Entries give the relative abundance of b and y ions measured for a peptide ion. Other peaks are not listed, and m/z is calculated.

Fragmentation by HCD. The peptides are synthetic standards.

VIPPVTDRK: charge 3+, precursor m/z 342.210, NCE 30
147.113 8 y1
152.111 8 y2++
213.160 16 b2
303.214 15 y2
309.682 2 y5++
358.208 81 y6++
406.735 69 y7++
418.241 4 y3
519.289 57 y4
618.357 36 y5
715.410 100 y6

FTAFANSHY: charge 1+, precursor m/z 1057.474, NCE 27
319.140 100 y2
320.160 18 b3
406.172 52 y3
467.229 12 b4
520.215 55 y4
591.252 47 y5
652.309 15 b6
738.321 36 y6
739.341 26 b7
809.358 39 y7
876.400 72 b8
910.405 14 y8

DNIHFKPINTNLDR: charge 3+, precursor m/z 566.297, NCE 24
175.119 50 y1
230.077 67 b2
471.754 17 y8++
480.220 33 b4
483.264 33 b8++
517.273 17 y4
609.336 50 y10++
618.321 33 y5
677.865 100 y11++
732.363 33 y6
761.886 33 b13++

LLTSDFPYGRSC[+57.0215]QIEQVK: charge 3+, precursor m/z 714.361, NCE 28
147.113 5 y1
227.175 21 b2
246.181 4 y2
328.223 4 b3
374.240 3 y3
503.282 3 y4
602.809 1 y10++
684.340 4 y11++
732.867 49 y12++
806.401 42 y13++
863.914 15 y14++
907.431 32 y15++
957.954 100 y16++
1014.496 11 y17++
1464.726 1 y12

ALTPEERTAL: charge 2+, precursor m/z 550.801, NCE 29
132.102 3 y1
185.128 49 b2
203.139 1 y2
286.176 29 b3
399.211 2 b7++
408.217 95 y7++
449.735 24 b8++
458.740 50 y8++
460.288 3 y4
485.254 1 b9++
589.330 9 y5
718.373 12 y6
815.426 100 y7
916.473 23 y8
969.500 2 b9

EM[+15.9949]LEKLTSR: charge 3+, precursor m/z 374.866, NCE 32
175.119 24 y1
182.103 2 y3++
262.151 31 y2
277.085 4 b2
302.692 16 y5++
363.199 100 y3
367.214 6 y6++
390.169 2 b3
423.756 13 y7++
476.283 68 y4
497.273 3 y8++
604.378 35 y5
733.420 16 y6

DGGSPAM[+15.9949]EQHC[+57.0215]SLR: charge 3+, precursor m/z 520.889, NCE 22
173.056 4 b2
230.077 7 b3
317.109 13 b4
538.734 2 y8++
574.253 4 y9++
622.779 100 y10++
666.295 9 y11++
694.806 13 y12++
723.317 1 y13++